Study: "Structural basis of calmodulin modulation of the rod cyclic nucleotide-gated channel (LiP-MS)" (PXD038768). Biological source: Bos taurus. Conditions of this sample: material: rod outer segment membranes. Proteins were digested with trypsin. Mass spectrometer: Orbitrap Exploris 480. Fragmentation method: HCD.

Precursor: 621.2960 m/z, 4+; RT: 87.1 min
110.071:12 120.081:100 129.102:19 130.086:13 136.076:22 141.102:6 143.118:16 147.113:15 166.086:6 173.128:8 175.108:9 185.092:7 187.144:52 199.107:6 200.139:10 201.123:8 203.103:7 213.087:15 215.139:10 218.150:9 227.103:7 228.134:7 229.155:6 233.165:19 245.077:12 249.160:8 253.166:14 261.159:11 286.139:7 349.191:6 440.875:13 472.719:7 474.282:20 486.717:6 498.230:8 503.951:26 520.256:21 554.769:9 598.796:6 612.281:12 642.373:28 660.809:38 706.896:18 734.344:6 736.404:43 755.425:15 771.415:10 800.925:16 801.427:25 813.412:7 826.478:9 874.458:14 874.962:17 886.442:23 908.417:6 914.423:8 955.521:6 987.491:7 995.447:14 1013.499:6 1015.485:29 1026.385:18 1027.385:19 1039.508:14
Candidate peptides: {"(+57.02)-LRFPAEDEFPDLSGHNNHMAK": 0.50}
Explained peaks: imm. H = 110.071, imm. F = 120.081, y(1)-H2O = 129.102, y(1)-NH3 = 130.086, a(1) = 143.118, y(1) = 147.113, int. PD-CO = 185.092, y(2)-H2O = 200.139, y(2)-NH3 = 201.123, int. PD = 213.087, y(2) = 218.150, int. ED = 245.077, y(3) = 349.191, y(12)^3+ = 440.875, b(3) = 474.282, y(9)^2+ = 498.230, y(10)^2+ = 554.769, y(11)^2+ = 612.281, b(5) = 642.373, y(12)^2+ = 660.809, y(13)^2+ = 734.344, b(6) = 771.415, b(7) = 886.442, y(8) = 908.417, a(8) = 987.491, y(9) = 995.447, b(8) = 1015.485